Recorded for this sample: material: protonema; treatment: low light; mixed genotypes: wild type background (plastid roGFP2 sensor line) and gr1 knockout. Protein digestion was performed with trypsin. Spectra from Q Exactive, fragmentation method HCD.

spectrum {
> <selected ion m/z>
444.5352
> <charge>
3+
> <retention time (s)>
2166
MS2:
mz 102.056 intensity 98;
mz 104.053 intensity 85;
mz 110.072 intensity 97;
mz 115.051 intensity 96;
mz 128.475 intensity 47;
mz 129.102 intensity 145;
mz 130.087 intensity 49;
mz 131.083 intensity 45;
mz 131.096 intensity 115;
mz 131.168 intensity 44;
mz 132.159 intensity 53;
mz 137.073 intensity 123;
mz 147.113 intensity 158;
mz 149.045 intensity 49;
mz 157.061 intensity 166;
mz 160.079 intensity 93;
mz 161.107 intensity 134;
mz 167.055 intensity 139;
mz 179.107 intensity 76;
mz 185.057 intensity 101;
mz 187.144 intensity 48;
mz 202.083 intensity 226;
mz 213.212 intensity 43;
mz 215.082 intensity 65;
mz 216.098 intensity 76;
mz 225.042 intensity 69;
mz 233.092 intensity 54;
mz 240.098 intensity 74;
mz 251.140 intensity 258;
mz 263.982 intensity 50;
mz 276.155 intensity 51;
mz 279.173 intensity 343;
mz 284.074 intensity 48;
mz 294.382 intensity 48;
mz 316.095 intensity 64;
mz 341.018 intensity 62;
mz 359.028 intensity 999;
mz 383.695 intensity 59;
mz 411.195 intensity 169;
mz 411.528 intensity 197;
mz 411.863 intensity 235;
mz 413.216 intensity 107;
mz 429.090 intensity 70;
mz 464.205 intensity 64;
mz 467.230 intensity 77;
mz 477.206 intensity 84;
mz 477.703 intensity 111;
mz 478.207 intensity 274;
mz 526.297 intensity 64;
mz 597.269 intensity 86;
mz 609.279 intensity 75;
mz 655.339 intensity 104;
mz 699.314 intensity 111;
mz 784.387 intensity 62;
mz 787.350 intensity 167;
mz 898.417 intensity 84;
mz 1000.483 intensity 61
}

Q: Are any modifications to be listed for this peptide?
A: No modifications to list.

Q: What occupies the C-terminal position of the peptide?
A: Lysine, written K.

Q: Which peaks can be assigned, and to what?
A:
* 147.113 = y1 +K
* 276.155 = y2 +E
* 413.216 = y3 +H
* 526.297 = y4 +L
* 655.339 = y5 +E
* 784.387 = y6 +E
* 898.417 = y7 +N
* 202.083 = b2 +SN
* 129.102 = y1-H2O
* 130.087 = y1-NH3
* 383.695 = y6-H2O++
* 185.057 = b2-NH3
* 316.095 = b3-NH3
* 102.056 = imm E
* 104.053 = imm M
* 110.072 = imm H

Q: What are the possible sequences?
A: SNMTNEELHEK
Match probability: 99%
Close rivals: none

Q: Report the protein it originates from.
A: Glucose-6-phosphate 1-dehydrogenase (LOC112275726, A9TFZ3), residues 85 to 95.

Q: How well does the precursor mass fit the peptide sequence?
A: Taking 444.5347 as the calculated m/z, the error equals +1.1 ppm.

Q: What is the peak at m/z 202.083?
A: For m/z 202.083, the assignment is b2: the first 2 residues (SN), charge 1+.